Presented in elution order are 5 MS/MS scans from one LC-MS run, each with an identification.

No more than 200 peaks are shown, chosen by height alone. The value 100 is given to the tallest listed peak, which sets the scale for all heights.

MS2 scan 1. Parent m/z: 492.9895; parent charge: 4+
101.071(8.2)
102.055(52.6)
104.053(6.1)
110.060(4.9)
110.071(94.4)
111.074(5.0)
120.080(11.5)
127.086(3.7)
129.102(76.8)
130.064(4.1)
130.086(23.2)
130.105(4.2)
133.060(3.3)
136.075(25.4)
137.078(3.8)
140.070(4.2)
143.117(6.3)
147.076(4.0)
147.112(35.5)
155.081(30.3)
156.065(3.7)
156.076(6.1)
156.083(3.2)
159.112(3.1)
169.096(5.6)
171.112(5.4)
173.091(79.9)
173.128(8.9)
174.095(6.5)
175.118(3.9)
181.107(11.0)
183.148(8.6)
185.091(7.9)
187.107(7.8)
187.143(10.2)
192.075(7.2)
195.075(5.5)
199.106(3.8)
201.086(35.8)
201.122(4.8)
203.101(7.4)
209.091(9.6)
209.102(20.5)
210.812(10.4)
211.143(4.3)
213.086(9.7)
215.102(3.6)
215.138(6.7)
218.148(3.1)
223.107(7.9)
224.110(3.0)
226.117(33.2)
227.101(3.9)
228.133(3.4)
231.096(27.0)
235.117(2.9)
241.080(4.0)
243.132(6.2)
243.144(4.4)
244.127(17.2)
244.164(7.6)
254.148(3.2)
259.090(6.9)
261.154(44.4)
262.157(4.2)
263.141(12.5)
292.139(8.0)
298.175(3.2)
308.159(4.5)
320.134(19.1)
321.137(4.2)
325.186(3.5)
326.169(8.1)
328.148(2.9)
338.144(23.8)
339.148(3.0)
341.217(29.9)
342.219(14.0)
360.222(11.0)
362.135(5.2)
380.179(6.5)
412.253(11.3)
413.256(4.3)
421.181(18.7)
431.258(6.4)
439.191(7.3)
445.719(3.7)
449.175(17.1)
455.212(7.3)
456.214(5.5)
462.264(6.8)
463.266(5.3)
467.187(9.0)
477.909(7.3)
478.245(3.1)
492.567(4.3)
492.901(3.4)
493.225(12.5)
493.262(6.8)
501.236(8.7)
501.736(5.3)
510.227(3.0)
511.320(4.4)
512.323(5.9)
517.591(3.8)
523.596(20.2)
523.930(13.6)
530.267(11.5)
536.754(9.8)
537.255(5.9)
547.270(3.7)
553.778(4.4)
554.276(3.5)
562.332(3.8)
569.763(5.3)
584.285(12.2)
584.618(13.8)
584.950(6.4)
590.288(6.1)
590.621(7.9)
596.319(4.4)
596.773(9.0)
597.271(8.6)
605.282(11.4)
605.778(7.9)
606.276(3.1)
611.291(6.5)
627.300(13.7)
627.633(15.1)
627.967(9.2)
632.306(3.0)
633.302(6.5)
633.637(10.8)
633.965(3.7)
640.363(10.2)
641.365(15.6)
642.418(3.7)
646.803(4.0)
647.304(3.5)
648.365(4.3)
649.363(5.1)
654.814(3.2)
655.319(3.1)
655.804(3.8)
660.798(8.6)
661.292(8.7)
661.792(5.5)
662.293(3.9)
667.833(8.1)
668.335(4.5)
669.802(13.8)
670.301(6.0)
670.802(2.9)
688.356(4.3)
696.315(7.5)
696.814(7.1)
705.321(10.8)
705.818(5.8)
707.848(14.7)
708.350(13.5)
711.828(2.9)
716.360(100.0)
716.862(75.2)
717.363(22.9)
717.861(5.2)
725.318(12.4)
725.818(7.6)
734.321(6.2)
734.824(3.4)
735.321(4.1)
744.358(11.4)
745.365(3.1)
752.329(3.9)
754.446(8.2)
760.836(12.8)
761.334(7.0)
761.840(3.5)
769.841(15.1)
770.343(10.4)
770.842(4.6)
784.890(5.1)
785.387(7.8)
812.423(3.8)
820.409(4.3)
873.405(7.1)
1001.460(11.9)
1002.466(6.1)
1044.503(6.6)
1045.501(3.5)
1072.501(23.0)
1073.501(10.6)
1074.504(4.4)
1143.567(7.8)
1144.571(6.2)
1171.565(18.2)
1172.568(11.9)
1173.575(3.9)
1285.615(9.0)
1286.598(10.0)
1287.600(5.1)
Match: AEEAHPLDRFDEQAVNK, 99%
What each peak is:
  101.071 imm(Q)
  102.055 imm(E)
  110.071 imm(H)
  111.074 imm(H) M+1
  120.080 imm(F)
  129.102 y1-H2O
  130.086 y1-NH3
  130.105 y1-H2O M+1
  147.112 y1
  173.091 a2
  174.095 a2 M+1
  201.086 b2
  243.144 y2-H2O
  244.127 y2-NH3
  261.154 y2
  262.157 y2 M+1
  320.134 EAH-H2O internal
  321.137 EAH-H2O internal M+1
  326.169 PLD internal
  338.144 EAH internal
  339.148 EAH internal M+1
  360.222 y3
  431.258 y4
  467.187 EEAH internal
  477.909 y12+++
  478.245 y12+++ M+1
  501.236 b9-H2O++
  501.736 b9-H2O++ M+1
  523.596 y13+++
  523.930 y13+++ M+1
  547.270 y14+++
  553.778 y9++
  554.276 y9++ M+1
  590.288 y15+++
  590.621 y15+++ M+1
  611.291 y10++
  633.302 y16+++
  633.637 y16+++ M+1
  667.833 y11++
  668.335 y11++ M+1
  688.356 y6
  707.848 y12-NH3++
  708.350 y12-NH3++ M+1
  716.360 y12++
  716.862 y12++ M+1
  717.363 y12++ M+2
  717.861 y12++ M+3
  744.358 PLDRFD internal
  745.365 PLDRFD internal M+1
  760.836 b13-H2O++
  761.334 b13-H2O++ M+1
  761.840 b13-H2O++ M+2
  769.841 b13++
  770.343 b13++ M+1
  770.842 b13++ M+2
  784.890 y13++
  785.387 y13++ M+1
  820.409 y14++

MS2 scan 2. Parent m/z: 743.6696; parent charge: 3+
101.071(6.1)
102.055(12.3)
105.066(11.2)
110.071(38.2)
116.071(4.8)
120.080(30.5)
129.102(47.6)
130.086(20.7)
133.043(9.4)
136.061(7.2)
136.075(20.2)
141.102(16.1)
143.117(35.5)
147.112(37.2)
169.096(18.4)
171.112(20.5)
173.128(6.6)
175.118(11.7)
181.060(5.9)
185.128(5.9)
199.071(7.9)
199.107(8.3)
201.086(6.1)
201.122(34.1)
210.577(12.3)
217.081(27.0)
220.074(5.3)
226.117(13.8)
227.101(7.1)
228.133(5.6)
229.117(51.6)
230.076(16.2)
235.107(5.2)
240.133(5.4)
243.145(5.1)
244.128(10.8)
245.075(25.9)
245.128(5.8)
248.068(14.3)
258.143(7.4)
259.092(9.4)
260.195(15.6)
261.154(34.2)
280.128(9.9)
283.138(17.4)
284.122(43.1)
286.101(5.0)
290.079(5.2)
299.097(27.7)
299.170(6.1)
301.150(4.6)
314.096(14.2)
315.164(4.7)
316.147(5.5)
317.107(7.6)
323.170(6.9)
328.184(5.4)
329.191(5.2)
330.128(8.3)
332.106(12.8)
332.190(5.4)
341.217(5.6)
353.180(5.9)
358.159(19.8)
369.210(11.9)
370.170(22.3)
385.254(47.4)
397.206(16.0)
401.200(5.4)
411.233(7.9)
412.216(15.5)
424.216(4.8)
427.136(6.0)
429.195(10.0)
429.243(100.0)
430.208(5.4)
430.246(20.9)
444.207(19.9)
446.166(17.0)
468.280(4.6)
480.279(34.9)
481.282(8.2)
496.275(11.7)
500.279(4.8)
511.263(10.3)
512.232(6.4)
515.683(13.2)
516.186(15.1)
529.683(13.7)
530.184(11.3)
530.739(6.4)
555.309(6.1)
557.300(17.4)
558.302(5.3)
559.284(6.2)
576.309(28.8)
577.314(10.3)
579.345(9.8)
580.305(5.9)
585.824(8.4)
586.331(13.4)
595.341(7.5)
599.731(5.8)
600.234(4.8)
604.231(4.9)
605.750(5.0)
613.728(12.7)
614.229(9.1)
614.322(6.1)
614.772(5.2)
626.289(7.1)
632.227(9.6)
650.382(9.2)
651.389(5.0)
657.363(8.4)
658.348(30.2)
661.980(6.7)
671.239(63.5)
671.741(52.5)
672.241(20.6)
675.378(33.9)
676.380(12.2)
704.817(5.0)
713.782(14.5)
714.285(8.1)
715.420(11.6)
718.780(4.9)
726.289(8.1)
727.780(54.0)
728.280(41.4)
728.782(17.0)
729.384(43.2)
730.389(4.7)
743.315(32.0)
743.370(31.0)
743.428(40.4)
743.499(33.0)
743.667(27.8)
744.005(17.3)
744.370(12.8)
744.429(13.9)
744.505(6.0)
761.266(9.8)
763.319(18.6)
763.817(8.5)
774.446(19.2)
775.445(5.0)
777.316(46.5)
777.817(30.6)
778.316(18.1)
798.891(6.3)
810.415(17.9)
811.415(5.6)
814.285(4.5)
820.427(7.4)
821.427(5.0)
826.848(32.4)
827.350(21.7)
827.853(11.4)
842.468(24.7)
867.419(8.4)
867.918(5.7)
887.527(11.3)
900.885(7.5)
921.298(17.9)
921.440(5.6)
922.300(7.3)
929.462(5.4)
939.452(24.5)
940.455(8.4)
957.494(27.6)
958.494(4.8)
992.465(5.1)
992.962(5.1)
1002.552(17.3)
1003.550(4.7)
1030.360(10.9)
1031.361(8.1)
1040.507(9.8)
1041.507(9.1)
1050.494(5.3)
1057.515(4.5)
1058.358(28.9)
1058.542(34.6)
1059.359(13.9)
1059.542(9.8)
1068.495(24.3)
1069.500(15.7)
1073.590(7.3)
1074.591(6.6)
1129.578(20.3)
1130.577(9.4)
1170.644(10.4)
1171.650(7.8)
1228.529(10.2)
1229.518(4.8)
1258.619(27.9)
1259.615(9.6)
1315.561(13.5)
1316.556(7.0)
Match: DESYHEC[Carbamidomethyl]HPADLVVFPANK at M+1, 99%
What each peak is:
  102.055 imm(E)
  110.071 imm(H)
  120.080 imm(F)
  129.102 y1-H2O
  130.086 y1-NH3
  133.043 imm(C(cam))
  136.075 imm(Y)
  141.102 PA-CO internal
  147.112 y1
  169.096 PA internal
  201.122 DL-CO internal
  217.081 a2
  229.117 DL internal
  243.145 y2-H2O
  244.128 y2-NH3
  245.075 b2
  245.128 FP internal
  261.154 y2
  283.138 PAN internal
  284.122 PAD internal
  290.079 EC[Carbamidomethyl] internal
  314.096 b3-H2O
  315.164 y3-NH3
  328.184 DLV internal
  332.106 b3
  332.190 y3
  397.206 PADL internal
  411.233 y4-H2O
  412.216 y4-NH3
  427.136 HEC[Carbamidomethyl] internal
  429.243 y4
  430.208 FPAN internal
  430.246 y4 M+1
  496.275 PADLV internal
  529.683 b8++
  530.184 b8++ M+1
  559.284 y5-NH3
  576.309 y5
  577.314 y5 M+1
  585.824 y11++
  586.331 y11++ M+1
  595.341 PADLVV internal
  604.231 a5
  613.728 b10++
  614.229 b10++ M+1
  632.227 b5
  658.348 y6-NH3
  661.980 y17+++
  671.239 b11++
  671.741 b11++ M+1
  672.241 b11++ M+2
  675.378 y6
  676.380 y6 M+1
  718.780 b12-H2O++
  727.780 b12++
  728.280 b12++ M+1
  728.782 b12++ M+2
  761.266 b6
  774.446 y7
  775.445 y7 M+1
  777.316 b13++
  777.817 b13++ M+1
  778.316 b13++ M+2
  798.891 y14++
  826.848 b14++
  827.350 b14++ M+1
  827.853 b14++ M+2
  867.419 y15++
  867.918 y15++ M+1
  887.527 y8
  921.298 b7
  922.300 b7 M+1
  992.465 y17++
  992.962 y17++ M+1
  1002.552 y9
  1003.550 y9 M+1
  1030.360 a8
  1031.361 a8 M+1
  1058.358 b8
  1059.359 b8 M+1
  1073.590 y10
  1074.591 y10 M+1
  1170.644 y11
  1171.650 y11 M+1

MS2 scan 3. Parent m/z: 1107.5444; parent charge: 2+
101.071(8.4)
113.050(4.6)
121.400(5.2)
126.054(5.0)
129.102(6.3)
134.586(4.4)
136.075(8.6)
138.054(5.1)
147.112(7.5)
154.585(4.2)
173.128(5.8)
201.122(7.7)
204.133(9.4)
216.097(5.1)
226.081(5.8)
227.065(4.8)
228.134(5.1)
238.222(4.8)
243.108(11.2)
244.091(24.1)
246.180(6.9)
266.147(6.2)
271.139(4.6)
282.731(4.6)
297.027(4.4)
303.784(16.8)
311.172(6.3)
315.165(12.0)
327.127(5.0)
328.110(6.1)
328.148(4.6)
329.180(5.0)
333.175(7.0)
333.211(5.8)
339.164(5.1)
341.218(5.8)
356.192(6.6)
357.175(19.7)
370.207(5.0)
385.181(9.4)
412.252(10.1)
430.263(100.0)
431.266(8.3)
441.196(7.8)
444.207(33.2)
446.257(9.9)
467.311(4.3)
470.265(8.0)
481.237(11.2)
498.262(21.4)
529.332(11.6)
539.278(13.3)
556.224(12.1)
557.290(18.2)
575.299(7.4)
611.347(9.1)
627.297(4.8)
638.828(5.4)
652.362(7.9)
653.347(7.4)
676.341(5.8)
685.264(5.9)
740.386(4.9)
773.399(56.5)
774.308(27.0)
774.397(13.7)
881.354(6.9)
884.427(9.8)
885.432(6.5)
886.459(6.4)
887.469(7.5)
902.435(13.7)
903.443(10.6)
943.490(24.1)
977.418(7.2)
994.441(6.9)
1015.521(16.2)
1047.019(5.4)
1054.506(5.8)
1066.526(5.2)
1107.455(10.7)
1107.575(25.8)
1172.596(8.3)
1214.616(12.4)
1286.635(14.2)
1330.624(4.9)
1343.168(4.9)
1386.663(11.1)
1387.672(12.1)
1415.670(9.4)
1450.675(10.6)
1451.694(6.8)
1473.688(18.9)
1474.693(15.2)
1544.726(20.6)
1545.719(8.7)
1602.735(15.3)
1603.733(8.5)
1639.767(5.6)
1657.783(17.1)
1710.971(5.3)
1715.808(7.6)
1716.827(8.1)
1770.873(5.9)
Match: AAQNLLESGDAQIEPTELEGK at M+1, 99%
What each peak is:
  101.071 imm(Q)
  129.102 y1-H2O
  147.112 y1
  204.133 y2
  244.091 GDA internal
  271.139 b3
  315.165 y3-H2O
  328.148 EPT internal
  333.175 y3
  341.218 NLL internal
  356.192 QNL internal
  385.181 b4
  446.257 y4
  470.265 a5
  481.237 b5-NH3
  498.262 b5
  557.290 y5-H2O
  575.299 y5
  611.347 b6
  627.297 PTELEG internal
  676.341 y6
  740.386 b7
  773.399 y7
  774.397 y7 M+1
  884.427 y8-H2O
  885.432 y8-H2O M+1
  902.435 y8
  903.443 y8 M+1
  1015.521 y9
  1214.616 y11
  1386.663 y13
  1387.672 y13 M+1
  1473.688 y14
  1474.693 y14 M+1
  1602.735 y15
  1603.733 y15 M+1
  1715.808 y16

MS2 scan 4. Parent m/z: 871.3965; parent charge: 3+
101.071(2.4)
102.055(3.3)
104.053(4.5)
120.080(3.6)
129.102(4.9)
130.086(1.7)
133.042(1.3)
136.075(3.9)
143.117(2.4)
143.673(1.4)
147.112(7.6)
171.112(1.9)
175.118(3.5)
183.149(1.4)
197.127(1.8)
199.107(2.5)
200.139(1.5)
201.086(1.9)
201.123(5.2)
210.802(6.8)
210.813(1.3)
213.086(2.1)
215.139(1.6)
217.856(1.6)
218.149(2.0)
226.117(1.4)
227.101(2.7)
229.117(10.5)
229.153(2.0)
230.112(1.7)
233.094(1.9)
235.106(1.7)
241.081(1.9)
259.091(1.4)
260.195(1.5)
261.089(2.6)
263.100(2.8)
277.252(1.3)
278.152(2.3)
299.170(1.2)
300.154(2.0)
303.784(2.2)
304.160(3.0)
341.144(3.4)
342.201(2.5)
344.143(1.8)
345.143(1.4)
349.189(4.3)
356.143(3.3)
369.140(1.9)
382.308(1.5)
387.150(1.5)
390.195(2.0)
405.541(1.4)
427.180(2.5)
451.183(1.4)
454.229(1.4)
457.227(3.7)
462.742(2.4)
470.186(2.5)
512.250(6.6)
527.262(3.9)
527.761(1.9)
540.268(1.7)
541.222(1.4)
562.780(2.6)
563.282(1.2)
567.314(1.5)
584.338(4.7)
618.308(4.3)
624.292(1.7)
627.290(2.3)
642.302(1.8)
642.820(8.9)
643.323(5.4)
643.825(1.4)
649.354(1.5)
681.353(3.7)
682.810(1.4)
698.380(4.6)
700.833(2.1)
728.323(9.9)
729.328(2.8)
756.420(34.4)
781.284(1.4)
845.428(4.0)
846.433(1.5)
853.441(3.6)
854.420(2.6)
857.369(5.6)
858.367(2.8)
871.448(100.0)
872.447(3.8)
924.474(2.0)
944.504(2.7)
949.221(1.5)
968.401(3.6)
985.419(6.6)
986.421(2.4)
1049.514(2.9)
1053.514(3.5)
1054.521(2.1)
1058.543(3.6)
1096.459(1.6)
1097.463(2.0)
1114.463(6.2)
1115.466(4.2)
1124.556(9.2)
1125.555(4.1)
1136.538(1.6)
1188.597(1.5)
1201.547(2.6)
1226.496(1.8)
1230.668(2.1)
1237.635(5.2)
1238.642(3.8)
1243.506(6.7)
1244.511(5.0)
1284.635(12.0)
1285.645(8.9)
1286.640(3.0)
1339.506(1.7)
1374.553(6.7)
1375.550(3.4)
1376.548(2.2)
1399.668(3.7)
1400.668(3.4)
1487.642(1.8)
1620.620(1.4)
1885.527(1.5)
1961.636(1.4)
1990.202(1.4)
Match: DKLNINPEEALMEEQESEYAMK at M+1, 99%
What each peak is:
  101.071 imm(Q)
  102.055 imm(E)
  104.053 imm(M)
  129.102 y1-H2O
  130.086 y1-NH3
  136.075 imm(Y)
  147.112 y1
  226.117 b2-H2O
  227.101 b2-NH3
  278.152 y2
  341.144 NPE internal
  349.189 y3
  356.143 PEE internal
  369.140 EEQ-H2O internal
  387.150 EEQ internal
  427.180 PEEA internal
  451.183 SEYA internal
  454.229 b4-NH3
  462.742 b8++
  470.186 NPEE internal
  512.250 y4
  527.262 b9++
  527.761 b9++ M+1
  562.780 b10++
  563.282 b10++ M+1
  567.314 b5-NH3
  584.338 b5
  681.353 b6-NH3
  698.380 b6
  728.323 y6
  729.328 y6 M+1
  857.369 y7
  858.367 y7 M+1
  924.474 b8
  968.401 y8-NH3
  985.419 y8
  986.421 y8 M+1
  1053.514 b9
  1054.521 b9 M+1
  1096.459 y9-H2O
  1097.463 y9-H2O M+1
  1114.463 y9
  1115.466 y9 M+1
  1124.556 b10
  1125.555 b10 M+1
  1226.496 y10-NH3
  1237.635 b11
  1238.642 b11 M+1
  1243.506 y10
  1244.511 y10 M+1
  1374.553 y11
  1375.550 y11 M+1
  1376.548 y11 M+2
  1487.642 y12

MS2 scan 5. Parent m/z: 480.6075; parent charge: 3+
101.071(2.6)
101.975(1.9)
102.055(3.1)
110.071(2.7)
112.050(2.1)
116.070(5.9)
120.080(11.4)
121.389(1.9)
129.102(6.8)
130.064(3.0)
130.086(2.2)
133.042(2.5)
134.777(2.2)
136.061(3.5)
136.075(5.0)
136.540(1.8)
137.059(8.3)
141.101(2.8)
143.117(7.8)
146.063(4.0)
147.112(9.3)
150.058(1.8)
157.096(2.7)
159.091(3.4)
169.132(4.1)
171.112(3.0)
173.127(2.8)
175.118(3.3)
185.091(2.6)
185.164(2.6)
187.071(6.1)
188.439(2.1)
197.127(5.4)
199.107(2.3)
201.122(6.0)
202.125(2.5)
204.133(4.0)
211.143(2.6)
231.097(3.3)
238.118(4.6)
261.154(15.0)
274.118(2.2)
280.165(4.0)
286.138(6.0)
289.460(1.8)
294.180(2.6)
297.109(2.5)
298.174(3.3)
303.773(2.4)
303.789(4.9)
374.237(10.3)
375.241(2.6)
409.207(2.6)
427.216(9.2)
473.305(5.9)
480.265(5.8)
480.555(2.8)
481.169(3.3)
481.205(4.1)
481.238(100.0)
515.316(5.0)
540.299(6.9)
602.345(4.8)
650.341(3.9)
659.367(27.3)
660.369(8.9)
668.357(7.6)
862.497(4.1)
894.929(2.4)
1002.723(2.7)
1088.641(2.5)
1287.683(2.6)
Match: PVTELAGIGEVLGGK, 99%
What each peak is:
  102.055 imm(E)
  129.102 y1-H2O
  130.086 y1-NH3
  143.117 GI-CO internal
  147.112 y1
  169.132 a2
  171.112 GI internal
  173.127 VT-CO internal
  187.071 GE internal
  197.127 b2
  201.122 VT internal
  204.133 y2
  231.097 TE internal
  261.154 y3
  280.165 b3-H2O
  286.138 GEV internal
  298.174 b3
  374.237 y4
  375.241 y4 M+1
  409.207 b4-H2O
  427.216 b4
  473.305 y5
  540.299 b5
  602.345 y6
  650.341 b7-H2O
  659.367 y7
  660.369 y7 M+1
  668.357 b7

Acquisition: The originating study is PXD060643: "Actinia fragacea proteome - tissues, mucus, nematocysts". Organism: Actinia fragacea. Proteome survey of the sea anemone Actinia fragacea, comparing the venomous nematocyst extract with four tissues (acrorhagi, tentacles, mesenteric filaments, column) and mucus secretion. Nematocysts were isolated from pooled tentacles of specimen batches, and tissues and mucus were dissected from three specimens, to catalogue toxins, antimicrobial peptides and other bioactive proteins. The sample: extract: SDT buffer protein extract, trypsin digest. Enzymatic digestion was performed using trypsin. Instrument: Q Exactive HF; fragmentation: HCD.